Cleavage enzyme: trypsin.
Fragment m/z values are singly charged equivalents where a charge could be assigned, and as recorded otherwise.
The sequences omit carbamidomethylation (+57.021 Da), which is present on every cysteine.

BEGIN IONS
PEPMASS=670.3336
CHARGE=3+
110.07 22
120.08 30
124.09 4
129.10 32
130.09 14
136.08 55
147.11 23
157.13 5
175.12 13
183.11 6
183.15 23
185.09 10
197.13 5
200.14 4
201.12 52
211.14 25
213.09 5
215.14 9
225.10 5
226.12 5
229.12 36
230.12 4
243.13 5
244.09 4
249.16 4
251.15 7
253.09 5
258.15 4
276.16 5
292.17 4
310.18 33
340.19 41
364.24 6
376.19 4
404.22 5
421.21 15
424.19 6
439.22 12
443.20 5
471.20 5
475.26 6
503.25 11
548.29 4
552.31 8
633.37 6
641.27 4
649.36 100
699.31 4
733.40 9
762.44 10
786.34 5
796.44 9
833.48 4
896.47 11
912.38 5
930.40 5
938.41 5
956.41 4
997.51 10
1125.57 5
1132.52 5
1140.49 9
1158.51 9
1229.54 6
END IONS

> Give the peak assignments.
110.07 = Imm-H, 120.08 = Imm-F, 129.10 = y1-H2O, 130.09 = y1-NH3, 136.08 = Imm-Y, 147.11 = y1, 183.15 = internal IP-CO, 201.12 = a2, 211.14 = internal IP, 215.14 = internal LE-CO, 225.10 = internal HS, 229.12 = b2, 243.13 = internal LE, 253.09 = internal DH, 292.17 = y2-H2O, 310.18 = y2, 340.19 = internal PLE, 421.21 = y3-H2O, 439.22 = y3, 471.20 = internal FADH, 503.25 = internal PLEY, 552.31 = y4, 649.36 = y5, 699.31 = b6, 762.44 = y6, 786.34 = b7, 833.48 = y7, 956.41 = b9-H2O, 1158.51 = b11-H2O, 1229.54 = b12-H2O

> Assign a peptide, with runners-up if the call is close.
1) VEFADHSTSTTAIPLEYK, very strong